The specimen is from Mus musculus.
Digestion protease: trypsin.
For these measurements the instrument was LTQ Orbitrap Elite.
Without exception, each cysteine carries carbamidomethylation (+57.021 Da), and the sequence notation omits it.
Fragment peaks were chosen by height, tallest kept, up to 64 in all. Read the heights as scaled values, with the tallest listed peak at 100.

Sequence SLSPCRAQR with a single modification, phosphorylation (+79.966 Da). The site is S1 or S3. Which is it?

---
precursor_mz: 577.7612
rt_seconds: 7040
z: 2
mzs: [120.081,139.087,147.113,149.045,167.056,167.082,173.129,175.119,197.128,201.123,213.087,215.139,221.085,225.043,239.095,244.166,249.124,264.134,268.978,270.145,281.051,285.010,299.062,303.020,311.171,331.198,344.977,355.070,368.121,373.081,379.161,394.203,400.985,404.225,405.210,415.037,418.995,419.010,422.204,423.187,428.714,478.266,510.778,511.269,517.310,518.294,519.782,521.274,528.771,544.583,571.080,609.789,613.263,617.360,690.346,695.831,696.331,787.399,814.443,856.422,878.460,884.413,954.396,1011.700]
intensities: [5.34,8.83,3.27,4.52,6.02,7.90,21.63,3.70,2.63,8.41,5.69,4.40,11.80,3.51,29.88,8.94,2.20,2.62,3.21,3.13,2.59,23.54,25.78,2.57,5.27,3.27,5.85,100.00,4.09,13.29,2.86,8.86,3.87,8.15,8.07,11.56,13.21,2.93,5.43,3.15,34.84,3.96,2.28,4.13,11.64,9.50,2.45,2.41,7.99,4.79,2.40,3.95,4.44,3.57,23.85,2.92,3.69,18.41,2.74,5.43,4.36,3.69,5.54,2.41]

The site that agrees with b2 at 201.123 and y7 at 954.396 is S3 and not S1. The peptide is SLS[Phospho]PCRAQR, with the modification on S3.

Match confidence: probable
Assigned peaks: 173.129 (a2); 175.119 (y1); 201.123 (b2); 270.145 (b3-H3PO4); 368.121 (b3); 394.203 (y6++); 428.714 (y7-H3PO4++); 528.771 (parent-H3PO4++); 690.346 (y5); 787.399 (y6); 856.422 (y7-H3PO4); 954.396 (y7)